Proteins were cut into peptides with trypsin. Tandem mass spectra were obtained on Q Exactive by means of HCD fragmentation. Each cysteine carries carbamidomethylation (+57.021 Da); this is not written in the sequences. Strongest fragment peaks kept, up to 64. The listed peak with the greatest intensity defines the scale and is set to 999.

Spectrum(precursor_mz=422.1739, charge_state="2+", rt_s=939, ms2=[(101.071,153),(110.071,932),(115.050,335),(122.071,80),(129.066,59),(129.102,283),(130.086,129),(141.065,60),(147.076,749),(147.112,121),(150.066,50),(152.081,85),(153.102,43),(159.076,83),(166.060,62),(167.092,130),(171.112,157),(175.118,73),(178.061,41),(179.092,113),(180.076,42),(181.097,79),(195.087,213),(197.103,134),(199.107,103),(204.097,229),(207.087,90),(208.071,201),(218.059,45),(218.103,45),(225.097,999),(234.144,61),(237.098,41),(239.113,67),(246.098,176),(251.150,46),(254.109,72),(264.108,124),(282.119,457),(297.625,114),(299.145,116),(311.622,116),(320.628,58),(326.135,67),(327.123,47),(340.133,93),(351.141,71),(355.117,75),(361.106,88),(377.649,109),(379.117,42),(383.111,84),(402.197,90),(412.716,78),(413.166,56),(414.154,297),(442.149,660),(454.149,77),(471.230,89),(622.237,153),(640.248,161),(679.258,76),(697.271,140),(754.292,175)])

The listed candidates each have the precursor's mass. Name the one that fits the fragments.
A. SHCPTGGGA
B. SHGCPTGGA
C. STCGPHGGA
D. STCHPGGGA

It's B: SHGCPTGGA. Matching b and y ions: 8 for A, 11 for B, 7 for C and 7 for D.

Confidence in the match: very strong, 99%
Interpreted peaks: 225.097 is b2+; 110.071 is Imm-H; 147.076 is y2+; 442.149 is b4+; 282.119 is b3+; 115.050 is internal GG; 414.154 is a4+; 204.097 is y3+; 195.087 is internal HG; 754.292 is b8+; 640.248 is b6+; 171.112 is internal PT-CO; 622.237 is b6-H2O+; 697.271 is b7+; 197.103 is a2+; 167.092 is internal HG-CO; 264.108 is b3-H2O+; 311.622 is b6-H2O++; 377.649 is b8++; 199.107 is internal PT; 340.133 is b7-H2O++; 402.197 is y5+; 207.087 is b2-H2O+; 159.076 is internal TG; 181.097 is internal PT-H2O; 679.258 is b7-H2O+; 355.117 is internal HGC; 141.065 is internal TG-H2O; 129.066 is y2-H2O+; 320.628 is b6++; 413.166 is prec-H2O++; 218.059 is internal GC